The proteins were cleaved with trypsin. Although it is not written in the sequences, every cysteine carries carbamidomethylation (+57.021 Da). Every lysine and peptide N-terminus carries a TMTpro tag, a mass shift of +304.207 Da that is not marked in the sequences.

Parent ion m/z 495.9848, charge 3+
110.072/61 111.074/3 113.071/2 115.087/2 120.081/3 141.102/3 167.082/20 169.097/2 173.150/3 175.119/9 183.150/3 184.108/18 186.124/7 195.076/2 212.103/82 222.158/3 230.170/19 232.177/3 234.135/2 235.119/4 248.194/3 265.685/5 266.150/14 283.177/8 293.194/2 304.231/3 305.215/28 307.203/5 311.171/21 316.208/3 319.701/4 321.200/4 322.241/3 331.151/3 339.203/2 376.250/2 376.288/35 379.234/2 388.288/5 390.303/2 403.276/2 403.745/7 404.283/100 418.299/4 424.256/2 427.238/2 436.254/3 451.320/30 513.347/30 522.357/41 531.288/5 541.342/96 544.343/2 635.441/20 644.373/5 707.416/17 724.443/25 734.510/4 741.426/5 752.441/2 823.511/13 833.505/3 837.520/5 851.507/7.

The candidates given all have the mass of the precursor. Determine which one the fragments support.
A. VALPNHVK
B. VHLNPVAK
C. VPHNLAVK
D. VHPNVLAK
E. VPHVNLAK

Pick D, VHPNVLAK. Per candidate, the matched b and y ions number 2 for A, 4 for B, 5 for C, 9 for D and 6 for E.

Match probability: 99%
Peak labels:
451.320: y1
522.357: y2
635.441: y3
734.510: y4
404.283: b1
541.342: b2
319.701: b3++
752.441: b4
851.507: b5
376.288: a1
513.347: a2
724.443: a4
823.511: a5
184.108: PN-CO internal
212.103: PN internal
235.119: HP internal
311.171: PNV internal
424.256: PNVL internal
110.072: imm H
305.215: tag ion
111.074: imm H 13C